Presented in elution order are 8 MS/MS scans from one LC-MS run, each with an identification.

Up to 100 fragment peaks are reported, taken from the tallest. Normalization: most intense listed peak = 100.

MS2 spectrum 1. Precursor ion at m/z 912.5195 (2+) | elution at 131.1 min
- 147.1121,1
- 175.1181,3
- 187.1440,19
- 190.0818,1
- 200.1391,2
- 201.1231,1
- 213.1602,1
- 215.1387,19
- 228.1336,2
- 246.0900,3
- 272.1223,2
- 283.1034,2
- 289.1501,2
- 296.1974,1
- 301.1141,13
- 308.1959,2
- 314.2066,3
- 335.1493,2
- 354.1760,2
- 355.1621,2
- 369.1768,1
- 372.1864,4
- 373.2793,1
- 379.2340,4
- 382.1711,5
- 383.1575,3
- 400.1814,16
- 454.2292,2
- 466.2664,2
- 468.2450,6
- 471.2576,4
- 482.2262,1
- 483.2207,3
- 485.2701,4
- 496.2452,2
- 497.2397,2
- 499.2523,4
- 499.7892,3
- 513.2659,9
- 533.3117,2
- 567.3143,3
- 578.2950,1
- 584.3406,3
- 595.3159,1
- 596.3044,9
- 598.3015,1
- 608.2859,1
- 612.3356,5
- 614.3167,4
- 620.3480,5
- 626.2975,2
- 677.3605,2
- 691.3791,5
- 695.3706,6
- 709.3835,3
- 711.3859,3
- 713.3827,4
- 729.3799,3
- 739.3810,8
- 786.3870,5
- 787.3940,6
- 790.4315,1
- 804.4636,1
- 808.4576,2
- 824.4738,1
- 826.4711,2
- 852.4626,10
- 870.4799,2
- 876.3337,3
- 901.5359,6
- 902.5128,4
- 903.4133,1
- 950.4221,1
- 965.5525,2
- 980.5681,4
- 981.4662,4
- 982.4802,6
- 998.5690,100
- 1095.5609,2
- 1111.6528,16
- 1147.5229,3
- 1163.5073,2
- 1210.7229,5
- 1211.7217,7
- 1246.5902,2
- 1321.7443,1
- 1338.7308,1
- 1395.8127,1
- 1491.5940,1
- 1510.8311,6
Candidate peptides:
- TIVN[Deamidated]GQVIPPLASC[Carbamidomethyl]LLK - probable, 90%
- TIVNGQ[Deamidated]VIPPLASC[Carbamidomethyl]LLK - unlikely, 10%
What each peak is, assuming the first:
y1: 147.1121
a2: 187.1440
int(QV-CO): 200.1391
int(IV): 213.1602
b2: 215.1387
int(QV): 228.1336
int(VN[Deamidated]G): 272.1223
b3-H2O: 296.1974
int(N[Deamidated]GQ): 301.1141
int(IPP): 308.1959
b3: 314.2066
y3: 373.2793
int(PPLA): 379.2340
int(VN[Deamidated]GQ): 400.1814
int(PPLAS): 466.2664
b5-H2O: 468.2450
y9^2+: 499.7892
y4: 533.3117
b6-H2O: 596.3044
b6: 614.3167
y5: 620.3480
int(PPLASC[Carbamidomethyl]): 626.2975
y6: 691.3791
b7-H2O: 695.3706
b7: 713.3827
y7: 804.4636
b8-H2O: 808.4576
b8: 826.4711
y9-H2O: 980.5681
y9: 998.5690
y10: 1111.6528
y11: 1210.7229
y11 isotope: 1211.7217
y12-NH3: 1321.7443
y13: 1395.8127
y14: 1510.8311

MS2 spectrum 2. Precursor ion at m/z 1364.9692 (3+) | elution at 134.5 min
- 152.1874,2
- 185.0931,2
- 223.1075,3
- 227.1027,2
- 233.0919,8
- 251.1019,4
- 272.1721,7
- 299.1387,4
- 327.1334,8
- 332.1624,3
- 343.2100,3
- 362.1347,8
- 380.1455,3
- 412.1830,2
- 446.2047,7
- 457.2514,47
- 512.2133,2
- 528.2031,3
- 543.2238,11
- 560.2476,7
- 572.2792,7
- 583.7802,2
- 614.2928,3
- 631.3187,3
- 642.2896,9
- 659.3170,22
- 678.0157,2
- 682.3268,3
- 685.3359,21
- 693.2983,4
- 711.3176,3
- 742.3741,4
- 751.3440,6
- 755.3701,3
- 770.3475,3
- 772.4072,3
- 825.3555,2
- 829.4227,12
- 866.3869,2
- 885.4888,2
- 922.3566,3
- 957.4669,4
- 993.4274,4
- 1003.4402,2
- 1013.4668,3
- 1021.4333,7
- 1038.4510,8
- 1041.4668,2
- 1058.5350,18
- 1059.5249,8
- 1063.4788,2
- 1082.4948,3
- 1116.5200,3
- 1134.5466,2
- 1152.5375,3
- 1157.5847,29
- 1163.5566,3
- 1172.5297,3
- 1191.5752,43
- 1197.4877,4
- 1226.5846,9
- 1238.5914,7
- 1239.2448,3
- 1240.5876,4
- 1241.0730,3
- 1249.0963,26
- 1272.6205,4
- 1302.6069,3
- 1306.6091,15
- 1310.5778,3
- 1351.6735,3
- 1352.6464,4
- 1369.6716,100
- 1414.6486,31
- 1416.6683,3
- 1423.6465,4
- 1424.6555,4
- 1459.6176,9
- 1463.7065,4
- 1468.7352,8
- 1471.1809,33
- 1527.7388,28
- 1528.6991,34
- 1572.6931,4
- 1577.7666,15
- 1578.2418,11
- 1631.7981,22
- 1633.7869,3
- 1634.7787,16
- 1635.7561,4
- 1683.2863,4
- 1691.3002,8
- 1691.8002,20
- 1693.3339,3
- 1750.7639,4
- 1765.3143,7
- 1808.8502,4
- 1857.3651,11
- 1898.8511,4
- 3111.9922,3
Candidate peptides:
- YSEPSFNNVIITDDN[Deamidated]GRQFFDYVPDVTQSAVDNAPR at M+1 - probable, 90%
What each peak is:
int(PS): 185.0931
a2: 223.1075
int(EP): 227.1027
b2-H2O: 233.0919
b2: 251.1019
y2: 272.1721
int(PSF): 332.1624
y3: 343.2100
b3-H2O: 362.1347
b3: 380.1455
int(PSFN): 446.2047
y4: 457.2514
int(PSFNN): 560.2476
y5: 572.2792
int(PSFNNV): 659.3170
y13^2+: 685.3359
b6-H2O: 693.2983
y7: 742.3741
b7: 825.3555
y8: 829.4227
b8-NH3: 922.3566
y9: 957.4669
b9-NH3: 1021.4333
b9: 1038.4510
y10: 1058.5350
y11: 1157.5847
y21^2+: 1191.5752
y22-NH3^2+: 1240.5876
y22^2+: 1249.0963
y12: 1272.6205
y23^2+: 1306.6091
y13-H2O: 1351.6735
y13-NH3: 1352.6464
y13: 1369.6716
y25^2+: 1414.6486
b25-NH3^2+: 1459.6176
y14: 1468.7352
y26^2+: 1471.1809
y27^2+: 1527.7388
y15: 1631.7981
y30^2+: 1691.3002
y30^2+ isotope: 1691.8002
b16-NH3: 1750.7639

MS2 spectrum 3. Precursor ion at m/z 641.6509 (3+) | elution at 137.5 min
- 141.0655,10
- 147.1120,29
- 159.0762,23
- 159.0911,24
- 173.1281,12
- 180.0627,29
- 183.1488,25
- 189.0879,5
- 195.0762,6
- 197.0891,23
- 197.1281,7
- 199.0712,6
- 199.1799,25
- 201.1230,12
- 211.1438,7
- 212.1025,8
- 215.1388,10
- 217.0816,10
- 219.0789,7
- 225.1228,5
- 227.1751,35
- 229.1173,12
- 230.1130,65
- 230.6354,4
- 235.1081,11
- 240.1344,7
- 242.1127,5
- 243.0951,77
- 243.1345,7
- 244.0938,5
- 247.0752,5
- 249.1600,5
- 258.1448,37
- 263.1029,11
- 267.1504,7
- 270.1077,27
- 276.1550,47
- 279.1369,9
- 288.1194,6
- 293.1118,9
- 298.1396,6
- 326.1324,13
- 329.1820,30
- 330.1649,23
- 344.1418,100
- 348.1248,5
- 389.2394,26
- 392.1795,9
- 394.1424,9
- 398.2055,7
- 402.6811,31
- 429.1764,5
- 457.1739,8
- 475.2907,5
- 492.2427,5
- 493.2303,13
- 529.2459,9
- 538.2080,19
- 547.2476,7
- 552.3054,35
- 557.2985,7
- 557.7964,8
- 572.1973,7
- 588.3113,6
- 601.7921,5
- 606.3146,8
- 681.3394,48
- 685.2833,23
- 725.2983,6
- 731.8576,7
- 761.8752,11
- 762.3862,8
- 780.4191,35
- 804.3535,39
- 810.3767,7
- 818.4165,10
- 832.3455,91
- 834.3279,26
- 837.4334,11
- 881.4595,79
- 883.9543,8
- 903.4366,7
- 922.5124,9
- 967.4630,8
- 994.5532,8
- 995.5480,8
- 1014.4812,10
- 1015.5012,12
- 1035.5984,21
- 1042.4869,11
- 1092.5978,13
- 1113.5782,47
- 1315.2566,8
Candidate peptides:
- ASELDFFPLTVEYIEK with a sodium ion in place of a proton (+21.982 Da); the site is not settled - probable, 90%
What each peak is:
b2-H2O: 141.0655
y1: 147.1120
b2: 159.0762
y2-H2O: 258.1448
b3-H2O: 270.1077
y2: 276.1550
b3: 288.1194
int(SEL): 330.1649
y3: 389.2394
int(VEY): 392.1795
int(TVEY): 493.2303
b5: 538.2080
y4: 552.3054
y5: 681.3394
b6: 685.2833
y12^2+: 761.8752
y6: 780.4191
a7: 804.3535
y13^2+: 818.4165
b7: 832.3455
y7: 881.4595
y8: 994.5532
y8 isotope: 995.5480
b9: 1042.4869

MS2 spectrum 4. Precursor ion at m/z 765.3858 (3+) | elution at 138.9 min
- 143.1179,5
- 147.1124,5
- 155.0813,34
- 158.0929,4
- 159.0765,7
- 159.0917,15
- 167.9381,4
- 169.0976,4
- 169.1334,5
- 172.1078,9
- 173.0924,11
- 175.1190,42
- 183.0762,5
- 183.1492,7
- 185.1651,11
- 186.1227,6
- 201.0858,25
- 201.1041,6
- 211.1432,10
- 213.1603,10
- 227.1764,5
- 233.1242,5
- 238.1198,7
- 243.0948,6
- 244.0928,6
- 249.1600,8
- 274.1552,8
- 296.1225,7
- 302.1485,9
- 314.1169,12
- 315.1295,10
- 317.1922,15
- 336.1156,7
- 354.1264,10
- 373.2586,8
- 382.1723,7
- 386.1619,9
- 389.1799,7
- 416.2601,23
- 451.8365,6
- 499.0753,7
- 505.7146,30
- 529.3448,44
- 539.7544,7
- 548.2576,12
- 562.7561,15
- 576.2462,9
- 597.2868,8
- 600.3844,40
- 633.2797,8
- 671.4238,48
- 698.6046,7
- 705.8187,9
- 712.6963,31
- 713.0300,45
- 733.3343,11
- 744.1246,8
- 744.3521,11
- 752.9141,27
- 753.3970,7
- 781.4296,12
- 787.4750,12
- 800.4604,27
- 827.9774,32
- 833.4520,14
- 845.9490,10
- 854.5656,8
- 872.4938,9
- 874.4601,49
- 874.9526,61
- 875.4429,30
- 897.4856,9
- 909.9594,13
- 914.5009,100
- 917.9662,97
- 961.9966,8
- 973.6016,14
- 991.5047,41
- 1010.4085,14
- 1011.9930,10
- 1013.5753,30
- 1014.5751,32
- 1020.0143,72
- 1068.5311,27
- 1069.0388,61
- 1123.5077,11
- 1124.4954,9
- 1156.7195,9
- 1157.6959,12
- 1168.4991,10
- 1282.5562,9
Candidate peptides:
- GTPGFSGADLENLVNEAALVAAR with a sodium ion in place of a proton (+21.982 Da); the site is not settled - probable, 90%
What each peak is:
int(PG): 155.0813
y1-NH3: 158.0929
b2: 159.0765
int(EA-CO): 173.0924
y1: 175.1190
int(EA-H2O): 183.0762
int(LV-CO): 185.1651
int(EA): 201.0858
int(LV): 213.1603
b3-H2O: 238.1198
int(NE): 244.0928
int(PGF): 302.1485
int(NEA): 315.1295
y3: 317.1922
int(PGFS): 389.1799
y4: 416.2601
y5: 529.3448
y6: 600.3844
y7: 671.4238
y21^3+: 712.6963
y21^3+ isotope: 713.0300
y14^2+: 752.9141
y8: 800.4604
y16^2+: 845.9490
y17^2+: 874.4601
y9-NH3: 897.4856
y9: 914.5009
y18^2+: 917.9662
y19^2+: 991.5047
y10: 1013.5753
y10 isotope: 1014.5751
y20^2+: 1020.0143
y21^2+: 1068.5311
y21^2+ isotope: 1069.0388
b12: 1168.4991

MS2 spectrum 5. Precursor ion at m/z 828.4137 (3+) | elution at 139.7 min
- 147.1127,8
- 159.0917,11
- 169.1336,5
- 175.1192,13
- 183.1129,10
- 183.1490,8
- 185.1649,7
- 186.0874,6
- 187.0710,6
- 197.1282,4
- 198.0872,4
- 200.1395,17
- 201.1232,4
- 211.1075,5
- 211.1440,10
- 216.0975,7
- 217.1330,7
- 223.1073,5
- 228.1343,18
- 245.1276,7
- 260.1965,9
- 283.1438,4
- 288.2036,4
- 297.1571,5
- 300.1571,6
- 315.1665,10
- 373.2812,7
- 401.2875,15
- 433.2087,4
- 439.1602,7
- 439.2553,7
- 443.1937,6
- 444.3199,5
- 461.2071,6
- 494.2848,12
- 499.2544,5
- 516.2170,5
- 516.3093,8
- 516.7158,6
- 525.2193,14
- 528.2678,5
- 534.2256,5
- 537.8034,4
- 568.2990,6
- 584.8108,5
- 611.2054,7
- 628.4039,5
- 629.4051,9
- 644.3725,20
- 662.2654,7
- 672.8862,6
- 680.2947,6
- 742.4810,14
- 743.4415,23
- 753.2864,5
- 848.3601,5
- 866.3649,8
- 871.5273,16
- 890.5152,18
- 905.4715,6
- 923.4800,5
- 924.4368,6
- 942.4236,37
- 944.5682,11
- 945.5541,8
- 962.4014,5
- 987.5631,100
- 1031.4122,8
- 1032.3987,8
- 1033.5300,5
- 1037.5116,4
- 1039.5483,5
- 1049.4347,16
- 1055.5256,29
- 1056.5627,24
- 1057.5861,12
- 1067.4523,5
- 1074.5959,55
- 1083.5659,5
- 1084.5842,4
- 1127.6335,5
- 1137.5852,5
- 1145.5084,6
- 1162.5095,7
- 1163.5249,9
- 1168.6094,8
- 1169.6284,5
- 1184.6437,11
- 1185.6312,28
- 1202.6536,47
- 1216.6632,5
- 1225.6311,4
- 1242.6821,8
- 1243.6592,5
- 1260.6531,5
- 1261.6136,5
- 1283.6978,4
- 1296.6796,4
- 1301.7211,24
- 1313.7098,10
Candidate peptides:
- QVSYSDWNSLVQSPFVQDLIR at M+2 - probable, 90%
What each peak is:
immonium W: 159.0917
y1: 175.1192
int(SL-H2O): 183.1129
int(QS-H2O): 198.0872
a2: 200.1395
int(SL): 201.1232
b2-NH3: 211.1075
int(QS): 216.0975
int(PF-CO): 217.1330
b2: 228.1343
int(PF): 245.1276
y2: 288.2036
b3-H2O: 297.1571
b3: 315.1665
y3: 401.2875
b4-NH3: 461.2071
y8^2+: 494.2848
y4: 516.3093
y9^2+: 537.8034
y5: 644.3725
b6: 680.2947
y6: 743.4415
b7-H2O: 848.3601
b7: 866.3649
y7: 890.5152
b8-H2O: 962.4014
y8: 987.5631
b9-H2O: 1049.4347
b9: 1067.4523
y9: 1074.5959
b10-H2O: 1162.5095
y10-H2O: 1184.6437
y10-NH3: 1185.6312
y10: 1202.6536
y11: 1301.7211

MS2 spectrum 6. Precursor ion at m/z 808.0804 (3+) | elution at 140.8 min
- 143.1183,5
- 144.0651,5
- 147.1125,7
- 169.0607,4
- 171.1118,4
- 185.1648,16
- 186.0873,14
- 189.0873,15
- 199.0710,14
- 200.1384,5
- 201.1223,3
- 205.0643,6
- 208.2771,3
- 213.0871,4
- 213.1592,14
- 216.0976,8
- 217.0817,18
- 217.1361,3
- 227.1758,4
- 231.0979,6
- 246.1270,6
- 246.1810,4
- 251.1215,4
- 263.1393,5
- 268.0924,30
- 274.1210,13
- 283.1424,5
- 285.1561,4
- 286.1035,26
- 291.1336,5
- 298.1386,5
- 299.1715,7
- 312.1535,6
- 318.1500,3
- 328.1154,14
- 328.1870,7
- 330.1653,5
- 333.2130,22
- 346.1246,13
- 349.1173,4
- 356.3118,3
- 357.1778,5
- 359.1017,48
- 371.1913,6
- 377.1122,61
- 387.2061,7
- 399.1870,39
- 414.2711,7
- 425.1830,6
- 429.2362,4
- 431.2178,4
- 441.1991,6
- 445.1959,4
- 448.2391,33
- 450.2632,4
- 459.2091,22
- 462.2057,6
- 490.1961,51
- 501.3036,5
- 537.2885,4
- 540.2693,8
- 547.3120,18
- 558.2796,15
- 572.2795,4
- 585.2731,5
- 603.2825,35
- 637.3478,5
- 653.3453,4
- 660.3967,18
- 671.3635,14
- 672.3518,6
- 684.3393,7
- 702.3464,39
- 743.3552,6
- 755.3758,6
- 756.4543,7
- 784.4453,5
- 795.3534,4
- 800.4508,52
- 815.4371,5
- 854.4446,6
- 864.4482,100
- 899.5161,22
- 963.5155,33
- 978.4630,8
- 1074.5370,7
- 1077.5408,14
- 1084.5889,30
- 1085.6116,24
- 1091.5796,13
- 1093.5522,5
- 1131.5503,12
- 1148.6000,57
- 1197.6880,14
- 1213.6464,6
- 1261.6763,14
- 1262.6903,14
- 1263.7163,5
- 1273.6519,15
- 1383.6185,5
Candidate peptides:
- DTC[Carbamidomethyl]IIVIDTEIGQVGM[Oxidation]IVDSVK at M+1 - confident, 99%
What each peak is:
int(IG-CO): 143.1183
y1: 147.1125
int(IG): 171.1118
int(IV-CO): 185.1648
int(GQ): 186.0873
a2: 189.0873
b2-H2O: 199.0710
int(GM[Oxidation]): 205.0643
int(TE-H2O): 213.0871
int(IV): 213.1592
b2: 217.0817
int(II): 227.1758
int(TE): 231.0979
int(C[Carbamidomethyl]I-CO): 246.1270
y2: 246.1810
int(C[Carbamidomethyl]I): 274.1210
int(GQV): 285.1561
int(IGQ): 299.1715
int(IDT-H2O): 312.1535
int(GM[Oxidation]I): 318.1500
int(DTE-H2O): 328.1154
int(VID): 328.1870
int(IDT): 330.1653
y3: 333.2130
int(DTE): 346.1246
a3: 349.1173
b3-H2O: 359.1017
b3: 377.1122
int(C[Carbamidomethyl]II): 387.2061
int(VIDT): 429.2362
y4-NH3: 431.2178
y4: 448.2391
int(IDTE): 459.2091
b4: 490.1961
y10-H2O^2+: 537.2885
y5: 547.3120
b5-H2O: 585.2731
b5: 603.2825
y6: 660.3967
b6-H2O: 684.3393
b6: 702.3464
y8-CH4SO: 800.4508
b7: 815.4371
y8: 864.4482
y9-CH4SO: 899.5161
y9: 963.5155
y10-NH3: 1074.5370
y10: 1091.5796
y11: 1148.6000
y12-CH4SO: 1197.6880
y12: 1261.6763
y12 isotope: 1262.6903

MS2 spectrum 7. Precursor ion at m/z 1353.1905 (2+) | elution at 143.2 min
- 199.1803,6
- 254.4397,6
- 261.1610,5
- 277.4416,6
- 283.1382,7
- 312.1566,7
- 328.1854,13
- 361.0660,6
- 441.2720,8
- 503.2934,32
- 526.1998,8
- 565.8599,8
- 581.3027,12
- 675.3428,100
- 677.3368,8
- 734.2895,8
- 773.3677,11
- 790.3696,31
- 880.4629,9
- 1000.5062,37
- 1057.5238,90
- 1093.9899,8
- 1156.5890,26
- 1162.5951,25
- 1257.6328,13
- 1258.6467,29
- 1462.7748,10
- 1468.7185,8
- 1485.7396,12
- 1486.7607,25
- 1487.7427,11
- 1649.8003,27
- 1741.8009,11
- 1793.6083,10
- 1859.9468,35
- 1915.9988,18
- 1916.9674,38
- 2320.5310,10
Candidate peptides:
- VDLLEGYGPLYDLTVGPLN[Deamidated]GDITNR - probable, 90%
What each peak is:
b3: 328.1854
b4: 441.2720
y4: 503.2934
y6: 675.3428
y7: 790.3696
y9: 1000.5062
y10: 1057.5238
y11: 1156.5890
y12: 1257.6328
y14-NH3: 1468.7185
y14: 1485.7396
b18: 1915.9988

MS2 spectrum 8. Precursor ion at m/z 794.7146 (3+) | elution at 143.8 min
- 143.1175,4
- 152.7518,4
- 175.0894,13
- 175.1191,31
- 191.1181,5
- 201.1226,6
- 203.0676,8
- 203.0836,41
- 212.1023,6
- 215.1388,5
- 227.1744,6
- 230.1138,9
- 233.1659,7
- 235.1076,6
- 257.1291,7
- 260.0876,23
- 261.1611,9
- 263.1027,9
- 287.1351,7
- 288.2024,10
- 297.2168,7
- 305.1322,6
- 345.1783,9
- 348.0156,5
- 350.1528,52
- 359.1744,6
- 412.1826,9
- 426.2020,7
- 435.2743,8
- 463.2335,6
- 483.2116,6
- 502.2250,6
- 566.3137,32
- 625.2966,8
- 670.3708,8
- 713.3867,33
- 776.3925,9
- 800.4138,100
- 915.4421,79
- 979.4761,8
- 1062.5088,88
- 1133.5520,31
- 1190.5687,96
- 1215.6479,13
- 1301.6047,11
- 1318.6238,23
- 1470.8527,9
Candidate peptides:
- MAFLSN[Deamidated]GIGATQGAFDSFMFLR - probable, 90%
What each peak is:
a2: 175.0894
y1: 175.1191
int(LS): 201.1226
int(SN[Deamidated]): 203.0676
b2: 203.0836
int(TQ-H2O): 212.1023
int(TQ): 230.1138
int(FL-CO): 233.1659
int(SF): 235.1076
int(SN[Deamidated]G): 260.0876
int(FL): 261.1611
int(FD): 263.1027
int(TQG): 287.1351
y2: 288.2024
b3: 350.1528
y3: 435.2743
b4: 463.2335
y4: 566.3137
y5: 713.3867
y6: 800.4138
y7: 915.4421
y8: 1062.5088
y9: 1133.5520
y10: 1190.5687
y11-NH3: 1301.6047
y11: 1318.6238

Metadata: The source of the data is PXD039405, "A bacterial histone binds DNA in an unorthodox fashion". The sample: organism: Bdellovibrio bacteriovorus; material: cells; extract: whole cell extract; method: Q Exactive, HCD, 120 min gradient. Protease: trypsin. Note that fragmentation was by HCD.